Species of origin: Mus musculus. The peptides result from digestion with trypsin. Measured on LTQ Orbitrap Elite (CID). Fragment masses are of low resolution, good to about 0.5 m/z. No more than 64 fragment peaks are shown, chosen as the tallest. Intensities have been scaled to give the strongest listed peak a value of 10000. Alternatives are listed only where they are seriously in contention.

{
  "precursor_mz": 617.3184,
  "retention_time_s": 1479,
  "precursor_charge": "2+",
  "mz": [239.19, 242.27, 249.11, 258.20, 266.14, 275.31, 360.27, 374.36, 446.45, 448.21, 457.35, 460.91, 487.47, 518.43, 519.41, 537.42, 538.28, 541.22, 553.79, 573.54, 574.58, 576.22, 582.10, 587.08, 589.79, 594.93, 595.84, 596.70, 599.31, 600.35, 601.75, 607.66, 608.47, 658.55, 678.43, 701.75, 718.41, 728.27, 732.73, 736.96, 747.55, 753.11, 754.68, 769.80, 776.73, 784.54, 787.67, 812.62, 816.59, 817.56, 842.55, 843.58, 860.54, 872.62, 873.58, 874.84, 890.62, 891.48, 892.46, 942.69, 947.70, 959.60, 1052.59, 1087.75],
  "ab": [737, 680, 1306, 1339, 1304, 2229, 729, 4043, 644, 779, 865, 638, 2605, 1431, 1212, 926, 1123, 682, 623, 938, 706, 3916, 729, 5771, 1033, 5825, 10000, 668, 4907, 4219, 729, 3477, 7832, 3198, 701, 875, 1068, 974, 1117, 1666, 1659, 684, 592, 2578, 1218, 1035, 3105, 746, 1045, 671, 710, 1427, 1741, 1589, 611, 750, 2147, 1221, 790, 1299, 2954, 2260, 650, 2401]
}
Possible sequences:
- GTQC[Carbamidomethyl]EK[Carbamyl]IVQK	probable, 90%
PTMs: carbamidomethylation on C4 and carbamylation on K6 | Chemical formula: C50H88N16O18S | Calculated monoisotopic mass: 1232.6183 Da | Mass error: +3.2 ppm | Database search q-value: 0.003 | Observed mass: 1232.622 Da | Order not fixed by the main ion series: G1-Q3
Peak annotations: y2 (275.31), y3 (374.36), y4 (487.47), y5 (658.55), y6 (787.67), y7 (947.70), b5 (576.22), b6 (747.55), b7 (860.54), b8 (959.60), b9 (1087.75), y2-NH3 (258.20), b7-H2O (842.55), b7-NH3 (843.58), p-H2O++ (608.47)